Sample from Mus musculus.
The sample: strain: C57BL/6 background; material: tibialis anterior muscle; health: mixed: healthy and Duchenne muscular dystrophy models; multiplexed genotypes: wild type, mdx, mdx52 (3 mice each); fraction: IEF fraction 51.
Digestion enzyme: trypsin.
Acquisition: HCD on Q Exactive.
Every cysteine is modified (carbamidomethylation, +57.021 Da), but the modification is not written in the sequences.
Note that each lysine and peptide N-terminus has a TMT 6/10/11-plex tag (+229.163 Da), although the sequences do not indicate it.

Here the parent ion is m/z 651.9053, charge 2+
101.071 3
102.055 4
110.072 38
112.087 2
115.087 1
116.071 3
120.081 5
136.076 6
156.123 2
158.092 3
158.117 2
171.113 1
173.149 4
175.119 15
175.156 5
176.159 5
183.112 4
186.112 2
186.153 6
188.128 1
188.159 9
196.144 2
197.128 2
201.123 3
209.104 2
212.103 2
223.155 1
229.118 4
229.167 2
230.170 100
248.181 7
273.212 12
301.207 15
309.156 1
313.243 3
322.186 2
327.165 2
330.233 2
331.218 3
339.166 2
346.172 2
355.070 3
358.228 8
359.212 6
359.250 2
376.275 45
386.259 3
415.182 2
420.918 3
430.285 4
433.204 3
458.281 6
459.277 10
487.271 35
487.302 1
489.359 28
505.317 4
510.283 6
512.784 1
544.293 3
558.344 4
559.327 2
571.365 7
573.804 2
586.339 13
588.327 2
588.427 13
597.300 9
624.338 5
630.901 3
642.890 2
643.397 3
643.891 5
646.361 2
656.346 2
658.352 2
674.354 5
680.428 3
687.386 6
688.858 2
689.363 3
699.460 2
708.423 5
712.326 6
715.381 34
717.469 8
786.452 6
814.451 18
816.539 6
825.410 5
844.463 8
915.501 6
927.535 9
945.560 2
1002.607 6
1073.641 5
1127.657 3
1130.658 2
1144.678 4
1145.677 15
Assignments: 376.28 y1 +K; 489.36 y2 +L; 588.43 y3 +V; 717.47 y4 +E; 816.54 y5 +V; 1002.61 y7 +GE; 301.21 b1 +A; 358.23 b2 +G; 487.27 b3 +E; 586.34 b4 +V; 715.38 b5 +E; 814.45 b6 +V; 927.54 b7 +L; 359.25 y1-NH3; 699.46 y4-H2O; 273.21 a1; 330.23 a2; 459.28 a3; 558.34 a4; 687.39 a5; 786.45 a6; 643.40 prec-NH3(2+); 415.18 internal GEVE; 102.06 Imm-E; 230.17 whole tag
Peptide call: AGEVEVLK
Probability correct: 0.99
Monoisotopic mass: 1301.7960 Da
Error: -0.0 ppm
Bonds covered: 7 of 7
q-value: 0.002
Source protein: tRNA endonuclease ANKZF1 (Ankzf1, Q80UU1)
Protein positions: 526-533
Species: Mus musculus
Measured neutral mass: 1301.796 Da
Residues the ladder does not order: none